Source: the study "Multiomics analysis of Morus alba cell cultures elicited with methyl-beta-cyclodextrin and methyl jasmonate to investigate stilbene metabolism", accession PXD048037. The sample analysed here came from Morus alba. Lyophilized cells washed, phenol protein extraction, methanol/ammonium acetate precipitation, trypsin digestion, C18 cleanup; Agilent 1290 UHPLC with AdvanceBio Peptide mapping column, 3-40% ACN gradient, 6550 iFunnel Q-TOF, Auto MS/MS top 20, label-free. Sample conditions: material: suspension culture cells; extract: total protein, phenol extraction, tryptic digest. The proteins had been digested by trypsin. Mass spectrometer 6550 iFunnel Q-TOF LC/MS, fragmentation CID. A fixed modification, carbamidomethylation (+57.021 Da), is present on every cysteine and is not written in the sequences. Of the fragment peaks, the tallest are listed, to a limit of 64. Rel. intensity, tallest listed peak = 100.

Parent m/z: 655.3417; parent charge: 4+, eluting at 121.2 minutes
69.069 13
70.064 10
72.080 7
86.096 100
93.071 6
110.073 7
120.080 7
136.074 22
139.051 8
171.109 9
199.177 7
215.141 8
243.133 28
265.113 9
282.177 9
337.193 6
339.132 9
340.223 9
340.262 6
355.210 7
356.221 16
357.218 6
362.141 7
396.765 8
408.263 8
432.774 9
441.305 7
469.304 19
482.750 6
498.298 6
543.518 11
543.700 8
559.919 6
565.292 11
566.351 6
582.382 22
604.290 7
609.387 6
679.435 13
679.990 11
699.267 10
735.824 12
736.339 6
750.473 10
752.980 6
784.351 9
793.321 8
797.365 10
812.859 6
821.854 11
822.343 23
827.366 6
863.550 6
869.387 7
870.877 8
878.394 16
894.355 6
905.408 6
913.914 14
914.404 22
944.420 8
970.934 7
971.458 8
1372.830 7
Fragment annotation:
355.21 → y3+
797.37 → y7+
735.82 → y12++
821.85 → y14++
878.39 → y15++
913.91 → y16++
243.13 → b2+
356.22 → b3+
469.30 → b4+
582.38 → b5+
679.44 → b6+
863.55 → b8+
812.86 → y14-H2O++
869.39 → y15-H2O++
905.41 → y16-NH3++
215.14 → a2+
441.31 → a4+
70.06 → Imm-P
86.10 → Imm-L/I
110.07 → Imm-H
120.08 → Imm-F
136.07 → Imm-Y
First choice: IELLLPIAIGDYTDFFSSMHHAK
Conf.: 99%
Lower-ranked matches: none
PTMs: none
Precursor error: +4.8 ppm
Bond coverage: 11 of 22
Protein: Fumarylacetoacetase (L484_013629, W9QM42)
Neutral mass: 2617.338 Da
Order not shown by the fragments: I1-E2, G10-D11, Y12-F16, S17-H20, H21-K23